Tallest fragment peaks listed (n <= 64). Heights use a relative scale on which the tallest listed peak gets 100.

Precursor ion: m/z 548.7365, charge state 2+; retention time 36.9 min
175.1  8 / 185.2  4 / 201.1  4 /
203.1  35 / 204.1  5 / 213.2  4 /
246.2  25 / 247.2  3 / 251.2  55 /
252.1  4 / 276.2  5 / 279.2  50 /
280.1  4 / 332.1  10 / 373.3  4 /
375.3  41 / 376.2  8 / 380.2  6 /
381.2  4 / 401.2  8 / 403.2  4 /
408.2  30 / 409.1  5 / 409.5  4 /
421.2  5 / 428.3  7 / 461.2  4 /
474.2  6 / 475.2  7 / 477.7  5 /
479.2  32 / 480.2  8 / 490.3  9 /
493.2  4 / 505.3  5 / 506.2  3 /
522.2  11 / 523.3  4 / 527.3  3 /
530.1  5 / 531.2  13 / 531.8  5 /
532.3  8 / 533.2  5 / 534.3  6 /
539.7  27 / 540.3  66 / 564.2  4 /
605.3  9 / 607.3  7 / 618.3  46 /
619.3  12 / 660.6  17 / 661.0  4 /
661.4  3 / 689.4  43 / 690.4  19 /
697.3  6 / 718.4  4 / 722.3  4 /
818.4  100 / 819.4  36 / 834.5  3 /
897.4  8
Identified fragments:
y1 +R 175.1
y2 +A 246.2
y3 +E 375.3
y4 +D 490.3
y6 +AG 618.3
y7 +A 689.4
y8 +E 818.4
b2 +FM 279.2
b3 +E 408.2
b4 +A 479.2
b6 +AG 607.3
b7 +D 722.3
b4-H2O 461.2
a2 251.2
a3 380.2
precursor-H2O(2+) 539.7
y3 M+1 376.2
b3 M+1 409.1
b4 M+1 480.2
y6 M+1 619.3
y7 M+1 690.4
y8 M+1 819.4
Proposed sequence: FMEAAGDEAR
How sure: almost certain, 99%
Mods: none
Formula: C45H69N13O17S
Precursor mass error: -6.4 ppm
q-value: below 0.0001
Protein's organism: Prymnesium parvum
Neutral mass: 1095.458 Da

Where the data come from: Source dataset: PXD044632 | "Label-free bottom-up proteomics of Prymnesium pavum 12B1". Material from Prymnesium parvum was analysed. The digest was prepared with trypsin. For these measurements the instrument was Orbitrap Fusion and fragmentation was done by CID. Fragment masses are of low resolution, good to about 0.5 m/z.